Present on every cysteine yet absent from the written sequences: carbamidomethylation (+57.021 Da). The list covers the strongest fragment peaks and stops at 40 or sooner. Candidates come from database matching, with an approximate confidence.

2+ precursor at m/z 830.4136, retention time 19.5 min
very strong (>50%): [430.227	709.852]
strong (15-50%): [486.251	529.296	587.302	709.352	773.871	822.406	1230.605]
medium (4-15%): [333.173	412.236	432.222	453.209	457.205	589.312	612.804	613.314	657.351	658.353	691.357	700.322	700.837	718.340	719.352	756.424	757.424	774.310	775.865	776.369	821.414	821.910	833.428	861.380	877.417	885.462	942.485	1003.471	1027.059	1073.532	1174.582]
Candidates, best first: {"IEKDTMGEVQVPADK": "firm, 99%"}
Modified residues: none
Mass error: -3.5 ppm
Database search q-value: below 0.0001
Neutral mass: 1658.813 Da
Matched peaks:
y3	333.173
y4	430.227
b4	486.251
y5	529.296
b5	587.302
y6	657.351
b6-H2O	700.322
y13-NH3²⁺	700.837
y13²⁺	709.352
y13²⁺+i	709.852
b6	718.340
y7	756.424
y14²⁺	773.871
precursor-H2O²⁺	821.414
precursor-NH3²⁺	821.910
y8	885.462
y9	942.485
b9	1003.471
y10	1073.532
y11	1174.582
b11	1230.605

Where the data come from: Derived from Flavobacterium sp. F52. Conditions of this sample: strain: DSM2064 (UW101); material: whole cells; medium: minimal A medium with xyloglucan. The digestion used trypsin. The mass spectrometer was Orbitrap Fusion.